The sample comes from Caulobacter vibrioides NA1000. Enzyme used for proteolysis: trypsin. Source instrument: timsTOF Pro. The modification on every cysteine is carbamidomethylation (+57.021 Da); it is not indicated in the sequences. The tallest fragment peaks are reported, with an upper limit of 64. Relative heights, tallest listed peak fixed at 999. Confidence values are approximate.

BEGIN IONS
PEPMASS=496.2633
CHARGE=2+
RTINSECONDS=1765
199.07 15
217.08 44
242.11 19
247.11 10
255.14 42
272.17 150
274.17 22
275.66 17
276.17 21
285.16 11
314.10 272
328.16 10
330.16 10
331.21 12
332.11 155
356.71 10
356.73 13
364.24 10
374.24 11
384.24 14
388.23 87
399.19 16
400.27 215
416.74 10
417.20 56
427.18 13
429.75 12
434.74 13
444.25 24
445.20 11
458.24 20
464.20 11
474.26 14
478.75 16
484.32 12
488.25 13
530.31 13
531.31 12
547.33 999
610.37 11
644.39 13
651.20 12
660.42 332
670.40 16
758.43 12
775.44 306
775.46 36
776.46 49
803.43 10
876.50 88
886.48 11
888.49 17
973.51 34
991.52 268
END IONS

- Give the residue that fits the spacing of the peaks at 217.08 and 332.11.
  gap=115.03; residue=aspartate (D); residue mass=115.03

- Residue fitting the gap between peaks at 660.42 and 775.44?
  With a residue mass of 115.03, aspartate (D) matches the gap of 115.02.

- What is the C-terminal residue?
  Arginine (R)

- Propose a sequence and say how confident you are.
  {"DTDIFKPR": 0.99}

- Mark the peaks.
  272.17 → y2+
400.27 → y3+
547.33 → y4+
274.17 → y4++
660.42 → y5+
775.44 → y6+
388.23 → y6++
876.50 → y7+
217.08 → b2+
332.11 → b3+
445.20 → b4+
255.14 → y2-NH3+
530.31 → y4-NH3+
758.43 → y6-NH3+
429.75 → y7-H2O++
199.07 → b2-H2O+
314.10 → b3-H2O+
427.18 → b4-H2O+
417.20 → a4+
991.52 → prec+
276.17 → internal FK
330.16 → internal TDI

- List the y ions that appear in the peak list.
  y2, y3, y4, y5, y6 and y7.

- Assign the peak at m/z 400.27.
  The ion y3+ accounts for m/z 400.27: the last 3 residues (KPR), charge 1+.

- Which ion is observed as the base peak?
  Peak m/z 547.33 -> y4+: the last 4 residues (FKPR), charge 1+.

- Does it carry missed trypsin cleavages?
  None were missed.